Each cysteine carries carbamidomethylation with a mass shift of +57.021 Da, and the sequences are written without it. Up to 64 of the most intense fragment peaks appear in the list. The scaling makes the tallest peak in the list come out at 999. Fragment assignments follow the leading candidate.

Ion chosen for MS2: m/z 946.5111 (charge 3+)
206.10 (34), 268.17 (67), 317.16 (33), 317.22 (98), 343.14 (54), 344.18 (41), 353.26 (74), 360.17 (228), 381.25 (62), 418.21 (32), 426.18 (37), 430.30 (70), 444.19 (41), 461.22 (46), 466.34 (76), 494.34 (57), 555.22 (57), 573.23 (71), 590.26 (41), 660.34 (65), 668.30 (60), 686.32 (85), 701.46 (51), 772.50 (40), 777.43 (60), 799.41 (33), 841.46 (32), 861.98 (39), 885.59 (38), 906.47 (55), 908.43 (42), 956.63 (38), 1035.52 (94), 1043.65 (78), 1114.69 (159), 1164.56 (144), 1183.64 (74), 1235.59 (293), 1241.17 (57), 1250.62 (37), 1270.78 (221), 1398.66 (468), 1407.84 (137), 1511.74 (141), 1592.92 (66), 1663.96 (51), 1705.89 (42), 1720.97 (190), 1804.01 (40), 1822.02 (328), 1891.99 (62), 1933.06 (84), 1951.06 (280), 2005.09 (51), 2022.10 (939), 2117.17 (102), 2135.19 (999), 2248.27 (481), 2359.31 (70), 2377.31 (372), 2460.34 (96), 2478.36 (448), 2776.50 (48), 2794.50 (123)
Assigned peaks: 317.22 [y3 +GLK]; 430.30 [y4 +L]; 701.46 [y7 +SAL]; 772.50 [y8 +A]; 885.59 [y9 +L]; 1043.65 [y11 +SA]; 1114.69 [y12 +A]; 1270.78 [y14 +GV]; 1407.84 [y15 +H]; 1592.92 [y17 +GQ]; 1663.96 [y18 +A]; 1720.97 [y19 +G]; 1822.02 [y20 +T]; 1951.06 [y21 +E]; 2022.10 [y22 +A]; 2135.19 [y23 +I]; 2248.27 [y24 +I]; 2377.31 [y25 +E]; 2478.36 [y26 +T]; 360.17 [b3 +MGK(carb)]; 461.22 [b4 +T]; 590.26 [b5 +E]; 1804.01 [y20-H2O]; 1933.06 [y21-H2O]; 2005.09 [y22-NH3]; 2117.17 [y23-H2O]; 2359.31 [y25-H2O]; 2460.34 [y26-H2O]; 343.14 [b3-NH3]; 444.19 [b4-NH3]; 573.23 [b5-NH3]; 686.32 [b6-NH3]; 799.41 [b7-NH3]; 344.18 [internal TEI]
Top hit: MGK(carb)TEIIAETGAGQHGVASALASALLGLK
Est. probability: 90%
Modified residues: carbamylation on K3 | Explained intensity: 71%

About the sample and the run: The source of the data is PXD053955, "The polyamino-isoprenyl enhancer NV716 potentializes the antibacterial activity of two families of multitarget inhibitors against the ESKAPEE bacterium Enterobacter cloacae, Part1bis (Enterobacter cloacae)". Organism(s): Enterobacter cloacae. Sample conditions: strain: ATCC 23355; material: cell lysate; extract: streptavidin enrichment of click-labelled proteins. Protease for the digest: trypsin. The measurements were made on Q Exactive Plus. Note that fragments of known charge are reported as if singly charged.